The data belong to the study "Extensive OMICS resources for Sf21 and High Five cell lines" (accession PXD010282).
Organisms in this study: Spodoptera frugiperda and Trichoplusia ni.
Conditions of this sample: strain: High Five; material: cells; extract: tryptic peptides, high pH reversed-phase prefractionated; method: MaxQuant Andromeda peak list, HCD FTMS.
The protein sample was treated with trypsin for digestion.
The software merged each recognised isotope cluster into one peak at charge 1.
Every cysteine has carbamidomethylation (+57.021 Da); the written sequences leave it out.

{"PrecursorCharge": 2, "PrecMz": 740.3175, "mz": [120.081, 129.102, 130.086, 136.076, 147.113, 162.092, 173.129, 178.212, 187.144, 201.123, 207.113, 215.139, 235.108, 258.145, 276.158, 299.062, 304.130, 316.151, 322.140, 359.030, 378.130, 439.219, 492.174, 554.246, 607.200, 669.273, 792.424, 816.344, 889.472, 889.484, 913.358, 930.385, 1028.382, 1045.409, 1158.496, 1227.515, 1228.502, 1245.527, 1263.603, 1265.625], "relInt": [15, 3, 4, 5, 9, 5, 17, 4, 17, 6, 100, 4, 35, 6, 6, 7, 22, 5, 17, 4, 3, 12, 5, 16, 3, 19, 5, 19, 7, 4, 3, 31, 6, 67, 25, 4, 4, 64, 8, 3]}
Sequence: SFSLDNFDDYEK
How sure: 99%
Modified residues: none
Calculated monoisotopic mass: 1478.6202 Da
Error: +0.2 ppm
Bonds covered: 10 of 11
Source protein: Tubulin--tyrosine ligase-like protein 12 (LOC113504841, A0A7E5WS43)
Protein's organism: Trichoplusia ni
Neutral mass: 1478.620 Da
Residues the ladder does not order: S1-F2
Ion assignments: 120.081 F immonium; 129.102 y1-H2O; 130.086 y1-NH3; 136.076 Y immonium; 147.113 y1; 173.129 internal-SL-CO; 201.123 internal-SL; 207.113 a2; 235.108 b2; 258.145 y2-H2O; 276.158 y2; 304.130 b3-H2O; 316.151 internal-SLD; 322.140 b3; 378.130 internal-FDD; 439.219 y3; 492.174 internal-DNFD; 554.246 y4; 669.273 y5; 816.344 y6; 913.358 y7-NH3; 930.385 y7; 1028.382 y8-NH3; 1045.409 y8; 1158.496 y9; 1227.515 y10-H2O; 1228.502 y10-NH3; 1245.527 y10